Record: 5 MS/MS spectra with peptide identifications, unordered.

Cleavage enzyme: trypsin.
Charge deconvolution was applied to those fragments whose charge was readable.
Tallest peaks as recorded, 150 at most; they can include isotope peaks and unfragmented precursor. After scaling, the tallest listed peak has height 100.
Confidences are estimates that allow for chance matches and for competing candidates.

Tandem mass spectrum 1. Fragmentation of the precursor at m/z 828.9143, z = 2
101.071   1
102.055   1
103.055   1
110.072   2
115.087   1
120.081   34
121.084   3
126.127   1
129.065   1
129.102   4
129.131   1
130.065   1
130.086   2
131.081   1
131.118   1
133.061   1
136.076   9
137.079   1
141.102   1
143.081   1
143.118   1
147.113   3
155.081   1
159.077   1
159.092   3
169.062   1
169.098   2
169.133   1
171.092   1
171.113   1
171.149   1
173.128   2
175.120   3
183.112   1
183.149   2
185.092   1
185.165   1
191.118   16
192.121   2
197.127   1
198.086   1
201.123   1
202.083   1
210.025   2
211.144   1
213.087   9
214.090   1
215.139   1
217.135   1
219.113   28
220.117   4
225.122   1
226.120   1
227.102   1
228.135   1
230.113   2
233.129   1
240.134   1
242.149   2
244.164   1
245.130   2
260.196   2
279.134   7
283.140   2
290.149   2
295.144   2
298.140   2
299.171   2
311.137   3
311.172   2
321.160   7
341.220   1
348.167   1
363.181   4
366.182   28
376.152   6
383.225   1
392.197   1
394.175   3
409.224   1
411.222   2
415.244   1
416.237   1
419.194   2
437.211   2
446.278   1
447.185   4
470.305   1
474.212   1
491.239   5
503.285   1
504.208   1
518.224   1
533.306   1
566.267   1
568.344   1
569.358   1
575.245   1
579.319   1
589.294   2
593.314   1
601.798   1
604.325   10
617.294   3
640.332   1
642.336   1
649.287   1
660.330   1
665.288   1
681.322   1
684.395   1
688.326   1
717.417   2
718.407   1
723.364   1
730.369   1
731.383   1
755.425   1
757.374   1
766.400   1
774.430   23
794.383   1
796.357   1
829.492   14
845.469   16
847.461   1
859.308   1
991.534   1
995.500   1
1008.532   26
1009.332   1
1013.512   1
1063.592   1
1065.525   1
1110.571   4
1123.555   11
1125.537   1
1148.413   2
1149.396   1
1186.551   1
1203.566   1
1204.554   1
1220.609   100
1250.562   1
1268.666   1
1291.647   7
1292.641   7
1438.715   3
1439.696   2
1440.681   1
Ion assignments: 175.12 (y(1) +R) | 363.18 (y(3) +GM) | 491.24 (y(4) +Q) | 604.33 (y(5) +I) | 774.43 (y(7) +GI) | 845.47 (y(8) +A) | 1008.53 (y(9) +Y) | 1123.56 (y(10) +D) | 1220.61 (y(11) +P) | 1291.65 (y(12) +A) | 1438.72 (y(13) +F) | 219.11 (b(2) +AF) | 366.18 (b(3) +F) | 474.21 (y(4)-NH3) | 601.80 (y(11)-H2O^2+) | 348.17 (b(3)-H2O) | 191.12 (a(2)) | 129.07 (internal-AG) | 141.10 (internal-AP-CO) | 143.12 (internal-GI-CO) | 169.10 (internal-AP) | 171.11 (internal-GI) | 185.09 (internal-PD-CO) | 213.09 (internal-PD) | 242.15 (internal-IQ) | 295.14 (internal-FF) | 299.17 (internal-IQG) | 376.15 (internal-PDY) | 447.19 (internal-APDY) | 504.21 (internal-PDYAG) | 617.29 (internal-PDYAGI) | 101.07 (Q immonium) | 120.08 (F immonium) | 136.08 (Y immonium) | 121.08 (F immonium isotope) | 137.08 (Y immonium isotope) | 192.12 (a(2) isotope) | 214.09 (internal-PD isotope) | 220.12 (b(2) isotope) | 1292.64 (y(12) isotope)
Top hit: AFFAPDYAGIIQGMR (confidence 0.99)

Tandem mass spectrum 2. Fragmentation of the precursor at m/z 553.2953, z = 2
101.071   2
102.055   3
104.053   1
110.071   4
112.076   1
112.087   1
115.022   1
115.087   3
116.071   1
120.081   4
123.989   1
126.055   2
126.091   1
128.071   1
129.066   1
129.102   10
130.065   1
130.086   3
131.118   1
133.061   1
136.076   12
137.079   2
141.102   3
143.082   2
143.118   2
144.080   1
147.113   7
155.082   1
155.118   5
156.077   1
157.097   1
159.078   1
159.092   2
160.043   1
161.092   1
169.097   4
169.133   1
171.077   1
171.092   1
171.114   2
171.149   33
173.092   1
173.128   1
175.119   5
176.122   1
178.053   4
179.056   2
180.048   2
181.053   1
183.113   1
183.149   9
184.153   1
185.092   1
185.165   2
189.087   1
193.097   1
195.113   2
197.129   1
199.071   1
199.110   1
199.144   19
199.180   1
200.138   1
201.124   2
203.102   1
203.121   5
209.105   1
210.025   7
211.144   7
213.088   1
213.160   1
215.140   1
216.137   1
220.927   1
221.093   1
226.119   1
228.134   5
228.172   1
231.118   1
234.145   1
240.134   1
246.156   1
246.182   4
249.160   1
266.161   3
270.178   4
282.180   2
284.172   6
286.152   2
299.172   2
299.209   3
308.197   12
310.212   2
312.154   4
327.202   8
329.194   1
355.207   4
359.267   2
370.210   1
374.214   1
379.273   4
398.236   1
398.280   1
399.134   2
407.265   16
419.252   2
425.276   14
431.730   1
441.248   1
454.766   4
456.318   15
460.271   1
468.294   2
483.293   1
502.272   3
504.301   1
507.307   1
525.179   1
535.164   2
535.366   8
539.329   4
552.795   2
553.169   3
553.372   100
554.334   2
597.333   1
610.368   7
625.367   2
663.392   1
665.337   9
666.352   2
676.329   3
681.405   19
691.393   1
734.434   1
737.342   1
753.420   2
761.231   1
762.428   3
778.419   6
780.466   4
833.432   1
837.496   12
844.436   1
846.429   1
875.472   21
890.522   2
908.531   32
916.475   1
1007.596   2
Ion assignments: 175.12 (y(1) +R) | 246.16 (y(2) +A) | 374.21 (y(3) +Q) | 502.27 (y(4) +Q) | 665.34 (y(5) +Y) | 778.42 (y(6) +L) | 875.47 (y(7) +P) | 231.12 (b(2) +VM) | 441.25 (b(4) +PL) | 203.12 (a(2)) | 101.07 (Q immonium) | 104.05 (M immonium) | 112.09 (R-NH3 immonium) | 136.08 (Y immonium) | 137.08 (Y immonium isotope) | 176.12 (y(1) isotope)
Top hit: VMPLYQQAR (confidence 0.90)

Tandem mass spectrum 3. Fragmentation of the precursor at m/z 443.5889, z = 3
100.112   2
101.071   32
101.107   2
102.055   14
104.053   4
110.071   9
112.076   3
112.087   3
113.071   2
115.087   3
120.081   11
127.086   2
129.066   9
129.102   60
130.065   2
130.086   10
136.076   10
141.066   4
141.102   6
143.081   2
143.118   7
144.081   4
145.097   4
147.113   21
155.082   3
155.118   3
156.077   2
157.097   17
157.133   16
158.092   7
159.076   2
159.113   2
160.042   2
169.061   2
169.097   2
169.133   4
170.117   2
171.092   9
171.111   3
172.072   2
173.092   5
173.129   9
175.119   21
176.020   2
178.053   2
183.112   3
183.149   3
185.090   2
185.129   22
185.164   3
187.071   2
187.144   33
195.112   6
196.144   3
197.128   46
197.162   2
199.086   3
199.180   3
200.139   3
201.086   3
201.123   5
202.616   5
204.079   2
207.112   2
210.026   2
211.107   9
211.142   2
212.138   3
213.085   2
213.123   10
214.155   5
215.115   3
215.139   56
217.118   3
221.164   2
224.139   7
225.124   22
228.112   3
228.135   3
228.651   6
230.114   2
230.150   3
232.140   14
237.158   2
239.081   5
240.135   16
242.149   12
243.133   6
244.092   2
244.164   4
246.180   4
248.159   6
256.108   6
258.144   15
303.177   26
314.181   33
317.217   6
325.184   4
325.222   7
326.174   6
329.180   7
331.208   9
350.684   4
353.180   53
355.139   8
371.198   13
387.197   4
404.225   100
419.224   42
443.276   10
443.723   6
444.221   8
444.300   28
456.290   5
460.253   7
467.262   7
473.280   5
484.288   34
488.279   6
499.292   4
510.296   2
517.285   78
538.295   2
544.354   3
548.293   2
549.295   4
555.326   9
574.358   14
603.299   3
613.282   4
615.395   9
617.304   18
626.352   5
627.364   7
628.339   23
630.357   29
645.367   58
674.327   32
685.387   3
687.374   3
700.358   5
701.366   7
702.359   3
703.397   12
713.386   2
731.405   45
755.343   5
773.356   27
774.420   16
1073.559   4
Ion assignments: 147.11 (y(1) +K) | 246.18 (y(2) +V) | 317.22 (y(3) +A) | 159.11 (y(3)^2+) | 574.36 (y(6) +GSI) | 703.40 (y(7) +E) | 774.42 (y(8) +A) | 200.14 (b(2) +KA) | 371.20 (b(4) +GN) | 484.29 (b(5) +I) | 555.33 (b(6) +A) | 626.35 (b(7) +A) | 129.10 (y(1)-H2O) | 130.09 (y(1)-NH3) | 685.39 (y(7)-H2O) | 183.11 (b(2)-NH3) | 240.14 (b(3)-NH3) | 120.08 (b(3)-H2O^2+) | 467.26 (b(5)-NH3) | 538.30 (b(6)-NH3) | 101.11 (a(1)) | 456.29 (a(5)) | 102.06 (E immonium)
Top hit: KAGNIAAEGSIAVK (confidence 0.90)

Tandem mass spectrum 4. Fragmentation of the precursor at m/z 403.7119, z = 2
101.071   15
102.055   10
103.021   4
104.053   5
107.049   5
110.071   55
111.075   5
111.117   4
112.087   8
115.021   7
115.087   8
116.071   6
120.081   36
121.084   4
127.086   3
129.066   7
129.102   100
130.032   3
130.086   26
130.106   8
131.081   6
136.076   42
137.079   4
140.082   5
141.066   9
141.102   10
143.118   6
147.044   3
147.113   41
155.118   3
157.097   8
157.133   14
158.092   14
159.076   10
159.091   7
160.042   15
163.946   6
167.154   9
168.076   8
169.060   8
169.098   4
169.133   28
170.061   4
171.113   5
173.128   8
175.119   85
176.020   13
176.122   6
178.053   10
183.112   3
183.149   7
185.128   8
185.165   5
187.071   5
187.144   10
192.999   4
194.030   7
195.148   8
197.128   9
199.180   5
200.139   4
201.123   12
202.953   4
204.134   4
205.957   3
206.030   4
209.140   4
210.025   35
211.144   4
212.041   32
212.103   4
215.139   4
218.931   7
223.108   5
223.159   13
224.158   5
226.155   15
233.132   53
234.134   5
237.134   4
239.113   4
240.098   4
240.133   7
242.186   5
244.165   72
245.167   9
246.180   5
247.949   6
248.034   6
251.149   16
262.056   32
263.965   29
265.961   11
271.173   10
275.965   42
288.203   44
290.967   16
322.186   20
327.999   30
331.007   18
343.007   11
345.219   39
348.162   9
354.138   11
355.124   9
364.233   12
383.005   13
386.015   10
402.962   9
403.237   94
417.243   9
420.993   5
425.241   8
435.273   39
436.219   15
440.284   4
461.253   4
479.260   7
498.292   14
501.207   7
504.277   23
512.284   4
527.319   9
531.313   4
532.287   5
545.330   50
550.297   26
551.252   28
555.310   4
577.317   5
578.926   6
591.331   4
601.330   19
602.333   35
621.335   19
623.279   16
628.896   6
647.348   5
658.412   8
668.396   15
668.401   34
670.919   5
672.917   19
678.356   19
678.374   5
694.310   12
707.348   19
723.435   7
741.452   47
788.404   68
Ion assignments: 175.12 (y(1) +R) | 288.20 (y(2) +L) | 435.27 (y(3) +F) | 550.30 (y(4) +D) | 621.34 (y(5) +A) | 678.36 (y(6) +G) | 271.17 (y(2)-NH3) | 532.29 (y(4)-H2O) | 168.08 (b(2)-H2O) | 169.06 (b(2)-NH3) | 239.11 (b(3)-H2O) | 240.10 (b(3)-NH3) | 354.14 (b(4)-H2O) | 355.12 (b(4)-NH3) | 501.21 (b(5)-H2O) | 101.07 (a(1)) | 158.09 (a(2)) | 112.09 (R-NH3 immonium) | 120.08 (F immonium) | 121.08 (F immonium isotope) | 176.12 (y(1) isotope)
Top hit: QGADFLR (confidence 0.99)

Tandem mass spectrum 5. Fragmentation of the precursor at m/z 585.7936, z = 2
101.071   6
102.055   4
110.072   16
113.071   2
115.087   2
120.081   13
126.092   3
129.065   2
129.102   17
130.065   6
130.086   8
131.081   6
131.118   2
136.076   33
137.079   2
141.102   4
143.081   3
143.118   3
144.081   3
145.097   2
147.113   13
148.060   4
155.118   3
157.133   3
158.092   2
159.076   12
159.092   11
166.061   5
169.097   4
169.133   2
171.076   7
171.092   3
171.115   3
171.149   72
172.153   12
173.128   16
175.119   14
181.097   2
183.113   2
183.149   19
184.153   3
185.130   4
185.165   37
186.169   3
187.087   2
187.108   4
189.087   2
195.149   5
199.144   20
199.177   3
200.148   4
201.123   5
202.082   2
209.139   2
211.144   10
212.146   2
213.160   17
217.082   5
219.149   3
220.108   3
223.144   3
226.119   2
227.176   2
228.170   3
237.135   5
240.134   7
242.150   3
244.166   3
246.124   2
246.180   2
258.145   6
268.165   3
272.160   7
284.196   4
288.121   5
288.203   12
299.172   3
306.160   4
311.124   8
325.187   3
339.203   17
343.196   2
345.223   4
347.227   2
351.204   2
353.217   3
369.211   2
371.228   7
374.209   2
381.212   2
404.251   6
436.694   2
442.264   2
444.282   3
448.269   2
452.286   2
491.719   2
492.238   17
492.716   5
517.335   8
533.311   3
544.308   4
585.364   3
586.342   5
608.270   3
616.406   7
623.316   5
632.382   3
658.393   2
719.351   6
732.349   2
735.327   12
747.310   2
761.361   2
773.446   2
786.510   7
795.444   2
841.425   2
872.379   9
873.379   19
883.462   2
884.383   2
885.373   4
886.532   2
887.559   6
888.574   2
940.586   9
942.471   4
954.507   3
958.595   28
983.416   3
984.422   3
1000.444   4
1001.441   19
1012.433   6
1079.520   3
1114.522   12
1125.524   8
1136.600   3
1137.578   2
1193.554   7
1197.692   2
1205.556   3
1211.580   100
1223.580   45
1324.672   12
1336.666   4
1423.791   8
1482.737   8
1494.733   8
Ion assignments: 175.12 (y(1) +R) | 345.22 (y(3) +AV) | 623.32 (y(5) +YD) | 883.46 (y(7) +FI) | 954.51 (y(8) +A) | 217.08 (b(2) +TD) | 288.12 (b(3) +A) | 158.09 (y(1)-NH3) | 189.09 (a(2)) | 120.08 (F immonium) | 136.08 (Y immonium) | 137.08 (Y immonium isotope)
Top hit: TDAFIYDAVR (confidence 0.90)